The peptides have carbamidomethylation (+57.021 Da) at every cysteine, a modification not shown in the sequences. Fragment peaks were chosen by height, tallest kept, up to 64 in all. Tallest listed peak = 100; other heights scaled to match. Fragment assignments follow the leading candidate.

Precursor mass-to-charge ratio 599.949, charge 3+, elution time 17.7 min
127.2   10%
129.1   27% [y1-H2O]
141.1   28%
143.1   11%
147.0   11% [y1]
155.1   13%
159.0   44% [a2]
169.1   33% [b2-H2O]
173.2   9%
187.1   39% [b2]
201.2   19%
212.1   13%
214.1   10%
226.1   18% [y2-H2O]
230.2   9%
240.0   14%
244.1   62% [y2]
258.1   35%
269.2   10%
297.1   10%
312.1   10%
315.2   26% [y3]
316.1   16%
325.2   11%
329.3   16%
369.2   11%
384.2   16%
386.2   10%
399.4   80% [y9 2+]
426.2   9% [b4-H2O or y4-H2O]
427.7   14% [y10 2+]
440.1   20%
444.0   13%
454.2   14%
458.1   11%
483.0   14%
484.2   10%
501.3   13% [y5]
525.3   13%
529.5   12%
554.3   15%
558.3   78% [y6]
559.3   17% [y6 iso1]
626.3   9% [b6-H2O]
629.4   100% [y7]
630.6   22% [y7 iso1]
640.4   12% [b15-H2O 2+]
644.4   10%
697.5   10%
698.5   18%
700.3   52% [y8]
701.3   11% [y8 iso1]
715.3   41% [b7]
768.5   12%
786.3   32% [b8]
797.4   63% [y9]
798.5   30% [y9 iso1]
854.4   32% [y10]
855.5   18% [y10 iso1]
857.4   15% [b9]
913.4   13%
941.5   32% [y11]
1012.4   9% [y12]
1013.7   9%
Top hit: DAEQEAAAASGPAAGGEAPK
Confidence: secure
Other candidates: none found
Formula: C73H116N22O31; Monoisotopic mass: 1796.8177 Da; Intensity explained: 67%; Cleavages seen: 13 of 19; From protein: Brain abundant membrane attached signal protein 1 (BASP1, A0A8D0PSH7); Taxon: Sus scrofa; Order not fixed by the main ion series: D1-A2, E3-A7, G16-E17

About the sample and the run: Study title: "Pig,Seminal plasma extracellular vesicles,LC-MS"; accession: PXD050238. In terms of species, the sample is from Sus scrofa domesticus. Sample conditions: strain: Yorkshire; material: seminal plasma extracellular vesicles; extract: ultracentrifugation-isolated vesicles, urea lysis, FASP trypsin digest. The digesting enzyme was trypsin. The instrument was Orbitrap Fusion, and the fragmentation method was HCD. Low-resolution MS/MS; allow 0.5 m/z on fragment masses.